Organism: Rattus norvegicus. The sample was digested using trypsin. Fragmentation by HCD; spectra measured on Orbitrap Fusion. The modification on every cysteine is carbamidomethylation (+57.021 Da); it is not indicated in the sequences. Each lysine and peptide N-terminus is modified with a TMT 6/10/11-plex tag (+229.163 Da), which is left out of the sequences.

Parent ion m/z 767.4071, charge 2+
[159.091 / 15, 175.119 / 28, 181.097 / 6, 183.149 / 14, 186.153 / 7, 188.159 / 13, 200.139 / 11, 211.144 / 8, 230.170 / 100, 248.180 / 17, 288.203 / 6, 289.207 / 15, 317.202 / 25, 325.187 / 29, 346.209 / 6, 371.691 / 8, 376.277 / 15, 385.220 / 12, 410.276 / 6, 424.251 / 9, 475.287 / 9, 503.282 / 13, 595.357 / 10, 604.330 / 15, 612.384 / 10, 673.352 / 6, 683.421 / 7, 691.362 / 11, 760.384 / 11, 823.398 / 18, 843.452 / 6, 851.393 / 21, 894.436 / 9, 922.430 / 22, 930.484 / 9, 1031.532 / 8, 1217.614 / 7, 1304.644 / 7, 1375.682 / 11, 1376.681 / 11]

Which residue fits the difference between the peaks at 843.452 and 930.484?
Spacing 87.032 -> serine (S), residue mass 87.032.

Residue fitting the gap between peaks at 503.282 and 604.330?
The residue matching the gap of 101.048 is threonine (T), residue mass 101.048.

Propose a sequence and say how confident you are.
SWTSCAPLNIR
How sure: secure

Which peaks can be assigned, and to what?
159.091  immonium W
175.119  y1
183.149  int(PL-CO)
211.144  int(PL)
230.170  tag ion
288.203  y2
289.207  a1
317.202  b1
325.187  int(PLN)
385.220  y3-NH3
475.287  a2
503.282  b2
595.357  y5-NH3
604.330  b3
612.384  y5
673.352  b4-H2O
683.421  y6
691.362  b4
823.398  a5
843.452  y7
851.393  b5
894.436  a6
922.430  b6
930.484  y8
1031.532  y9
1217.614  y10

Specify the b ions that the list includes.
b1, b2, b3, b4, b5 and b6.

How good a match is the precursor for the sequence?
We calculate m/z 767.4059, so the error is +1.6 ppm.